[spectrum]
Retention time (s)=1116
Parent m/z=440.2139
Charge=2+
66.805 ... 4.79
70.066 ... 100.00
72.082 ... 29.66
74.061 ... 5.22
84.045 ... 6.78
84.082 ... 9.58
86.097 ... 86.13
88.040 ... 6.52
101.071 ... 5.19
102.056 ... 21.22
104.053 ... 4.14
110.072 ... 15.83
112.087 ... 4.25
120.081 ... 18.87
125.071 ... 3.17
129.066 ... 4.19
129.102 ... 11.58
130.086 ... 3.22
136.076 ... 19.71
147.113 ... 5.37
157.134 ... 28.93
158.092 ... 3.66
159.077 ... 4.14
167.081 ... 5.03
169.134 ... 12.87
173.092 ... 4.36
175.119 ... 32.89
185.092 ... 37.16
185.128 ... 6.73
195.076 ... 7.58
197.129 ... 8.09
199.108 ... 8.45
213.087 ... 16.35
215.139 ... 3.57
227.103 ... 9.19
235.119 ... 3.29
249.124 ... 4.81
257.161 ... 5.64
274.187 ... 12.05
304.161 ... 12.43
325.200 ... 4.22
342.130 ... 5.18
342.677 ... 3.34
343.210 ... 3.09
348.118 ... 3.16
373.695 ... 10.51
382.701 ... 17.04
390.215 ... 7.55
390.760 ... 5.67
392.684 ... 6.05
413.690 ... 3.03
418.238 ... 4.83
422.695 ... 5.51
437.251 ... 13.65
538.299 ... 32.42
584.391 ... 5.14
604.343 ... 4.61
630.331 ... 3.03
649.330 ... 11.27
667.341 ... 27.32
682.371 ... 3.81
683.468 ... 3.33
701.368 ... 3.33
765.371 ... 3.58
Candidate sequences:
1. DPETYVR: 99%
PTMs: none
Elemental formula: C38H58N10O14
Mass error: -0.2 ppm
Protein's organism: Myxococcus xanthus
Precursor neutral mass: 878.413 Da
Residues the ladder does not order: none
Fragment matches: 70.066 imm P, 72.082 imm V, 74.061 imm T, 84.045 imm E-H2O, 88.040 a1+, 102.056 imm E, 112.087 imm R-NH3, 136.076 imm Y, 158.092 y1-NH3+, 175.119 y1+, 185.092 a2+, 195.076 b2-H2O+, 199.108 int PE-CO, 213.087 b2+, 227.103 int PE, 257.161 y2-NH3+, 274.187 y2+, 342.130 b3+, 373.695 y6-H2O++, 382.701 y6++, 437.251 y3+, 538.299 y4+, 649.330 y5-H2O+, 667.341 y5+

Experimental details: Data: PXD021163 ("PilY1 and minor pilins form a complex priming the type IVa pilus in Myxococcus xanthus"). Origin (species): Myxococcus xanthus DK 1622. Sample details: strain: DK1622 derivative. For digestion, trypsin was used. Data acquired on Q Exactive.